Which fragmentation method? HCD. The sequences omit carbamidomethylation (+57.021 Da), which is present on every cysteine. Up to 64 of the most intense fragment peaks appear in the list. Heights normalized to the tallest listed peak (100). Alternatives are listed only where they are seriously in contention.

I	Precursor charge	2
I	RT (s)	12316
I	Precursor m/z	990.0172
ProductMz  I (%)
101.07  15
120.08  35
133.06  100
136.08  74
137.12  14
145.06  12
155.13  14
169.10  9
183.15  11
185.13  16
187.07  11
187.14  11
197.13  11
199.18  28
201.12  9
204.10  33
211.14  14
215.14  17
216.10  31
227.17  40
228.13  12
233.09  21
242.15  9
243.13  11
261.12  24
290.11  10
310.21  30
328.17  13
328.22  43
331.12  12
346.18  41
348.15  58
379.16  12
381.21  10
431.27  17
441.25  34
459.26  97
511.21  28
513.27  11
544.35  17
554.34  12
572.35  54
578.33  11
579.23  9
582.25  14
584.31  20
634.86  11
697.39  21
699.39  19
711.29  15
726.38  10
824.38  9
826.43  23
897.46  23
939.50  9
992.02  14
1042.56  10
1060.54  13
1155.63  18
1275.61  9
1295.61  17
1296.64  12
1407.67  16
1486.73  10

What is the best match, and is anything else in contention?
IITMLPTSINAIEAYSGAN [firm, 99%]

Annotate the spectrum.
133.06 -> y1; 136.08 -> immonium Y; 145.06 -> internal SG; 183.15 -> internal LP-CO; 185.13 -> internal AI; 187.07 -> y2-NH3; 187.14 -> internal IT-CO; 197.13 -> internal IT-H2O; 199.18 -> a2; 201.12 -> internal SI; 204.10 -> y2; 211.14 -> internal LP; 215.14 -> internal IT; 216.10 -> internal SGA; 227.17 -> b2; 228.13 -> internal IN; 233.09 -> internal TM; 243.13 -> internal IE; 261.12 -> y3; 310.21 -> b3-H2O; 328.17 -> internal ITM-H2O; 328.22 -> b3; 331.12 -> y4-NH3; 346.18 -> internal ITM; 348.15 -> y4; 379.16 -> internal AYSG; 431.27 -> a4; 441.25 -> b4-H2O; 459.26 -> b4; 511.21 -> y5; 513.27 -> internal PTSIN; 544.35 -> a5; 554.34 -> b5-H2O; 572.35 -> b5; 582.25 -> y6; 711.29 -> y7; 824.38 -> y8; 1155.63 -> b11; 1407.67 -> y14

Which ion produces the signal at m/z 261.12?
For m/z 261.12, the assignment is y3: the last 3 residues (GAN), charge 1+.

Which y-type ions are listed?
y1, y2, y3, y4, y5, y6, y7, y8 and y14.

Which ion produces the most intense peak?
The m/z 133.06 peak is y1, meaning the last residue (N), charge 1+.

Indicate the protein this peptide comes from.
3-hydroxyisobutyrate dehydrogenase, mitochondrial (HIBADH, P31937), residues 99 to 117.